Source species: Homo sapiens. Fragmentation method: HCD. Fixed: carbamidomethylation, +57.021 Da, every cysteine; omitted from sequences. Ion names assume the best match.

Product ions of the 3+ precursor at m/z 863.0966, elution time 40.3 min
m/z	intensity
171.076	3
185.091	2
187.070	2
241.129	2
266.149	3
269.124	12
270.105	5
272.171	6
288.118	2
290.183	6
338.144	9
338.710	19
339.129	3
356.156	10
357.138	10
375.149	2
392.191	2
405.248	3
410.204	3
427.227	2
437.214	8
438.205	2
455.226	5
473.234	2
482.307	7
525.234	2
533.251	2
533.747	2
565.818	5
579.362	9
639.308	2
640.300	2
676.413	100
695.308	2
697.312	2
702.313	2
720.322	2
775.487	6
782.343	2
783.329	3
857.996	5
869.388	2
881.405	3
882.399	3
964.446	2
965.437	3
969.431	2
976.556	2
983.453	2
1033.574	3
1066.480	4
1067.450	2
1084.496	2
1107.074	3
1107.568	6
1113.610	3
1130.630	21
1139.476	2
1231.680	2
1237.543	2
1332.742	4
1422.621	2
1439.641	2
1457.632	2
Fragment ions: 185.091 is internal SP, 187.070 is b2, 266.149 is internal PPA, 269.124 is internal PGN, 270.105 is b3-H2O, 272.171 is y2, 288.118 is b3, 290.183 is y5(2+), 338.710 is y6(2+), 356.156 is internal PGNS, 357.138 is b4-H2O, 375.149 is b4, 405.248 is internal PPPL, 410.204 is internal PPAGS, 455.226 is internal PGNSV, 482.307 is y4, 565.818 is y11(2+), 579.362 is y5, 640.300 is b7, 676.413 is y6, 697.312 is b8, 775.487 is y7, 976.556 is y9, 1033.574 is y10, 1107.074 is y23(2+), 1107.568 is y23(2+) iso1, 1113.610 is y11-NH3, 1130.630 is y11, 1139.476 is b13-NH3, 1231.680 is y12, 1237.543 is b14-H2O, 1332.742 is y13, 1439.641 is b16-H2O, 1457.632 is b16
Top hit: N[Deamidated]ATSPPAGSNGNSVTTPGNSVPPPLPR, 95%
Elemental formula: C109H175N33O40 | Calculated mass: 2586.2674 Da | Explained intensity: 76% | Bond coverage: 15 of 26 | Taxon: Homo sapiens | Neutral mass: 2586.268 Da | Residues the ladder does not order: N1-A2, P5-A7, S9-V14, N19-S20, P24-L25, P26-R27